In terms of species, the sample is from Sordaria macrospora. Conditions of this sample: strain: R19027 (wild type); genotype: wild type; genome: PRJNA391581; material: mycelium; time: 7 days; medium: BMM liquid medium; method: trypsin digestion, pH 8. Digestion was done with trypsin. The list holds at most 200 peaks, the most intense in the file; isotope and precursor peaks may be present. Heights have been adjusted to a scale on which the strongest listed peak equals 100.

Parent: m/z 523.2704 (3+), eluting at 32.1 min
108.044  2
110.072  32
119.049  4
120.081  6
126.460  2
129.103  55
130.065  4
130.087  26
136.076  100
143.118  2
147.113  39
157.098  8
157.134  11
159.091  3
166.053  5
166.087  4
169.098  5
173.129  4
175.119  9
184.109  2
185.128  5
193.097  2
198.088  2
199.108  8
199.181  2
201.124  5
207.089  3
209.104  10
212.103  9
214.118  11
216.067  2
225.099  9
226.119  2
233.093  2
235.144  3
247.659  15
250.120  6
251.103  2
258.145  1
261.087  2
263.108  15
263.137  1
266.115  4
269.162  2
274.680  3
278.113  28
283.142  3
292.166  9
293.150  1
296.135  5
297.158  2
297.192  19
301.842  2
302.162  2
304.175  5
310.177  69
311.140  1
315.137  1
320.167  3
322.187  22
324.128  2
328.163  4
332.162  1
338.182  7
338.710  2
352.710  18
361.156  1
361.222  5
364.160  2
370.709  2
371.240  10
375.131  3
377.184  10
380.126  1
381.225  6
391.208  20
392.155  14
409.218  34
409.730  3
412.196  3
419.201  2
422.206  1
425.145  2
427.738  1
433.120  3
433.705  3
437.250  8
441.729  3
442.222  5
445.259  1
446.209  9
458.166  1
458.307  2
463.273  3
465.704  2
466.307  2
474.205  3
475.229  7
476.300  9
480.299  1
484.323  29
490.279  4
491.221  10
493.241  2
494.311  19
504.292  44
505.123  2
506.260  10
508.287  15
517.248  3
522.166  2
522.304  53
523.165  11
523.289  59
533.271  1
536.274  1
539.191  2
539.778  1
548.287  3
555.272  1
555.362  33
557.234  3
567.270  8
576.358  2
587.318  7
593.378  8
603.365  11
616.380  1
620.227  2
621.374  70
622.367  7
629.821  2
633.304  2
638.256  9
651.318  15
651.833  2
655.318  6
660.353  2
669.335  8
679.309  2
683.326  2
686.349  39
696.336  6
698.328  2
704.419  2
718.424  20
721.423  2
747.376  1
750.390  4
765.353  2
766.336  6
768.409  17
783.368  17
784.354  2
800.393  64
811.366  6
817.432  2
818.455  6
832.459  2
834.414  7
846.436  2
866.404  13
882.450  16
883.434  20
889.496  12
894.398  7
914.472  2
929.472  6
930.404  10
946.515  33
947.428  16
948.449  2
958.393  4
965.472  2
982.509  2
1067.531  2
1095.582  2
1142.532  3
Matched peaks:
m/z 136.076: Imm-Y
m/z 621.374: b6
m/z 310.177: y2
m/z 800.393: y6
m/z 129.103: y1-H2O
m/z 504.292: b5-H2O
m/z 686.349: y5
m/z 147.113: y1
m/z 409.218: b4
m/z 110.072: Imm-H
m/z 278.113: int. NY
m/z 130.087: y1-NH3
m/z 322.187: b3
m/z 391.208: b4-H2O
m/z 883.434: y7-CH4SO
m/z 783.368: y6-NH3
m/z 768.409: b7
m/z 882.450: b8
m/z 947.428: y7
m/z 392.155: int. NYN
m/z 157.134: a2
m/z 603.365: b6-H2O
m/z 377.184: int. YNV
m/z 506.260: y4-NH3
m/z 209.104: int. AH
m/z 930.404: y7-NH3
m/z 292.166: y2-H2O
m/z 225.099: int. HS
m/z 437.250: int. HSLV
m/z 593.378: a6
m/z 338.182: int. HSL
m/z 250.120: int. NY-CO
m/z 818.455: b8-CH4SO
m/z 381.225: a4
m/z 201.124: int. SL
m/z 296.135: int. AHS
m/z 185.128: b2
m/z 304.175: b3-H2O
m/z 750.390: b7-H2O
m/z 173.129: int. SL-CO
m/z 207.089: int. HS-H2O
m/z 1142.532: b10-NH3
m/z 441.729: b8(2+)
m/z 235.144: int. VY-CO
m/z 1095.582: y9-CH4SO
m/z 465.704: y7-NH3(2+)
m/z 539.191: int. M(ox)NYN
m/z 629.821: b11(2+)
m/z 361.156: int. VM(ox)N
m/z 293.150: y2-NH3
m/z 263.137: int. VY
Best candidate: LAHSLVM(ox)NYNVYK (confident)
Mods: oxidation on M7; Mass error: +1.9 ppm; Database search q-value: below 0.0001; Order taken from the database: L1-A2, L5-V6, Y9-V11
Probable co-eluting peptide: VGGNYAPVLR, 2+, precursor 523.29. Ions: b2 157.098, y1 175.119, b3 214.118, b4 328.163, y4 484.323, b5 491.221, y5 555.362, y6 718.424, y9 946.515